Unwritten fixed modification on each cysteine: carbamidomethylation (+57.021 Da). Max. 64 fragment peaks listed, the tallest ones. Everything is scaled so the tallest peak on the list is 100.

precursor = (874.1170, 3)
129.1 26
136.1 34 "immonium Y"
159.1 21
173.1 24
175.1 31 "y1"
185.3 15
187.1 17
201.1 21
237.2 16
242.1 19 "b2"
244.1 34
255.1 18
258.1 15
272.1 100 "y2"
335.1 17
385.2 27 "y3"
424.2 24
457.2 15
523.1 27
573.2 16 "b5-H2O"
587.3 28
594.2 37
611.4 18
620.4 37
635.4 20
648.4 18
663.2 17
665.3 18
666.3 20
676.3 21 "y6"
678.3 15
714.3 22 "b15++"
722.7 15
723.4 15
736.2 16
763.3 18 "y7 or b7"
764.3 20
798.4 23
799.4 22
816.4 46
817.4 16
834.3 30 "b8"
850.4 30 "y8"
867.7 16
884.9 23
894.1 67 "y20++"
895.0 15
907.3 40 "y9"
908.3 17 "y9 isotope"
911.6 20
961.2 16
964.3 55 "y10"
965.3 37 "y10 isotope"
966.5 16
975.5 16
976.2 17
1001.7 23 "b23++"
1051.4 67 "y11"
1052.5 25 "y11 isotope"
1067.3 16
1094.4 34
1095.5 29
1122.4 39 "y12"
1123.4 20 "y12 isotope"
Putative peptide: QLYSVATAPPGTAVAAASGGSSGAYIPR
Reliability: probable, 90%
Could also be: none in contention
PTMs: none
Chemical formula: C115H182N32O38
Theoretical neutral mass: 2619.3293 Da
Error: -0.0 ppm
Share of listed intensity explained: 45%
Backbone bonds with an ion: 13 of 27
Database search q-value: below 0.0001
Protein: Activator protein 4 (crp, Q9V406)
Observed mass: 2619.329 Da

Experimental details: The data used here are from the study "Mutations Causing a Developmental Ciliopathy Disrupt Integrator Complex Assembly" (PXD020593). Organisms in this study: Drosophila melanogaster and Homo sapiens. Conditions of this sample: strain: S2. Digest: trypsin. The measurements were made on Orbitrap Fusion. Fragment tolerance: 0.5 m/z.